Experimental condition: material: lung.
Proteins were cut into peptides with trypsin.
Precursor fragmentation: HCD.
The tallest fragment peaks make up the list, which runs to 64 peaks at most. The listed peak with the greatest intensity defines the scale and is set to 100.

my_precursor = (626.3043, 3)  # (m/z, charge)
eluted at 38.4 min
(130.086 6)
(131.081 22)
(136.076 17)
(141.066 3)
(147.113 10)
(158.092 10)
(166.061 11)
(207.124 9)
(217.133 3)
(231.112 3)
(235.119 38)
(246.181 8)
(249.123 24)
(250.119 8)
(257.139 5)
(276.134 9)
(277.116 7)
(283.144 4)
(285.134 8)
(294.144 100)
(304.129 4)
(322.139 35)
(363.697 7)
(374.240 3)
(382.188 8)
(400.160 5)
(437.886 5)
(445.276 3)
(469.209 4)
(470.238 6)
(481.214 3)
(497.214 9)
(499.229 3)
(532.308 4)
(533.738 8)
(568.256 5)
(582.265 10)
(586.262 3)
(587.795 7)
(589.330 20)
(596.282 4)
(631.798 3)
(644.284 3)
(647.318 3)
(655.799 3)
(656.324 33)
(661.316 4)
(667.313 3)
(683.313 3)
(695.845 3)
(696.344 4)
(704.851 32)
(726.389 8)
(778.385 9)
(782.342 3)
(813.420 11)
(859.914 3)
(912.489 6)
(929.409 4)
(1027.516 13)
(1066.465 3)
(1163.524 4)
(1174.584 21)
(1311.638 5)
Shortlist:
1. [+57.0215]-TYFPHFDVSHGSAQVK: 85%
Share of listed intensity explained: 78% | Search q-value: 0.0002 | Stretches of unproven order: none
Ion assignments: y1 (147.113), y2 (246.181), y3 (374.240), y4 (445.276), y5 (532.308), y6 (589.330), y7 (726.389), y7(2+) (363.697), y8 (813.420), y9 (912.489), y10 (1027.516), y11 (1174.584), y11(2+) (587.795), y12 (1311.638), y12(2+) (656.324), y13(2+) (704.851), y13(3+) (470.238), y14(2+) (778.385), y15(2+) (859.914), b2 (322.139), b3 (469.209), y1-NH3 (130.086), y12-H2O(2+) (647.318), y13-H2O(2+) (695.845), y13-NH3(2+) (696.344), b2-H2O (304.129), a1 (131.081), a2 (294.144), PH-CO internal (207.124), PH internal (235.119), HF-CO internal (257.139), HF internal (285.134), FPH internal (382.188), HFD internal (400.160), PHFD internal (497.214), HFDV internal (499.229), PHFDV internal (596.282), PHFDVS internal (683.313), imm(Y) (136.076)